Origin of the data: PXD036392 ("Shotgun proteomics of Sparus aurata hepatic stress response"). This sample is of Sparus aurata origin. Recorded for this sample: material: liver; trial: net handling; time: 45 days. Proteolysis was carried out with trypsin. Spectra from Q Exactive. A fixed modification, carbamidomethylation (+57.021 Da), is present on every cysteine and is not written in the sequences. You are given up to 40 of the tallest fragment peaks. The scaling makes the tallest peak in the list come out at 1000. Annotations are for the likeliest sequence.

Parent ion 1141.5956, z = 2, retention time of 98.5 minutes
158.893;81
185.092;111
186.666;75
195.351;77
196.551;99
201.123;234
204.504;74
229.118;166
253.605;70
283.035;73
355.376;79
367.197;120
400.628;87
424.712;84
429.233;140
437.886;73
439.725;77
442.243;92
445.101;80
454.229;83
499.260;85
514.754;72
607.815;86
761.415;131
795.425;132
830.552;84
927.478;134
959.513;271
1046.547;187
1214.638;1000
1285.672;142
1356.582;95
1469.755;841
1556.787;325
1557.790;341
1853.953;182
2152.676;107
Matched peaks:
- internal SP, 185.09
- a2+, 201.12
- b2+, 229.12
- b4+, 429.23
- internal PASPT, 454.23
- y12++, 607.82
- y7+, 761.42
- b8-H2O+, 795.43
- y19++, 927.48
- y9+, 959.51
- y10+, 1046.55
- y12+, 1214.64
- y13+, 1285.67
- y15+, 1469.76
- y16+, 1556.79
- y16+ isotope, 1557.79
- y19+, 1853.95
Candidates:
1) DIISPSLSPSAPASPTPTSTLSR	high
Modified residues: none | Chemical formula: C98H164N26O36 | Intensity explained: 73% | Measured neutral mass: 2281.177 Da | Order not shown by the fragments: D1-I2, I3-S4, P5-L7, P9-S10, P12-A13, P15-T16, P17-R23